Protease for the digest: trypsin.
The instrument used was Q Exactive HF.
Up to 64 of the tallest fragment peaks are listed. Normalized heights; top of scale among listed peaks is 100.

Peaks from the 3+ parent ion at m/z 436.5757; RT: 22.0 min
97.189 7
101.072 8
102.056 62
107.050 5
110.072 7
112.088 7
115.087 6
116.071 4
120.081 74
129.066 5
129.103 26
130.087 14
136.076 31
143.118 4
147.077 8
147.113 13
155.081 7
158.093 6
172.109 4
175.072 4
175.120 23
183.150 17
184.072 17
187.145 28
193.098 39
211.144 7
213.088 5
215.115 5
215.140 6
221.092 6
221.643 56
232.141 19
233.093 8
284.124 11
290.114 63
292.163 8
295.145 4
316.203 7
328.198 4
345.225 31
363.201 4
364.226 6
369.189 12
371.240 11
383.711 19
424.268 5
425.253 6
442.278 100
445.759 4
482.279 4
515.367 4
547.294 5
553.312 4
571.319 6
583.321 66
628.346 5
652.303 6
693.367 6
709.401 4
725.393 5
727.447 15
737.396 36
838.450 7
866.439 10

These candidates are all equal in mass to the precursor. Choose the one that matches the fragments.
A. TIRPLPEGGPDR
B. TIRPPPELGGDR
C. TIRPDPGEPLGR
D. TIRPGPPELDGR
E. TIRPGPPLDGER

Option C. Matched b and y ions per candidate: 4 for A, 4 for B, 16 for C, 6 for D and 5 for E.

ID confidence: 99%
What each peak is:
| m/z | ion |
|---|---|
| 102.056 | immonium E |
| 112.088 | immonium R-NH3 |
| 155.081 | PG internal |
| 158.093 | y1-NH3 |
| 175.120 | y1 |
| 183.150 | PL-CO internal |
| 187.145 | a2 |
| 211.144 | PL internal |
| 213.088 | PD internal |
| 215.115 | y2-NH3 |
| 215.140 | b2 |
| 221.643 | y4(2+) |
| 232.141 | y2 |
| 284.124 | PGE internal |
| 292.163 | b5(2+) |
| 328.198 | y3-NH3 |
| 345.225 | y3 |
| 363.201 | y7(2+) |
| 369.189 | RPD internal |
| 371.240 | b3 |
| 424.268 | y4-H2O |
| 425.253 | y4-NH3 |
| 442.278 | y4 |
| 547.294 | y10(2+) |
| 553.312 | y5-H2O |
| 571.319 | y5 |
| 583.321 | b5 |
| 628.346 | y6 |
| 709.401 | a7 |
| 725.393 | y7 |
| 737.396 | b7 |
| 866.439 | b8 |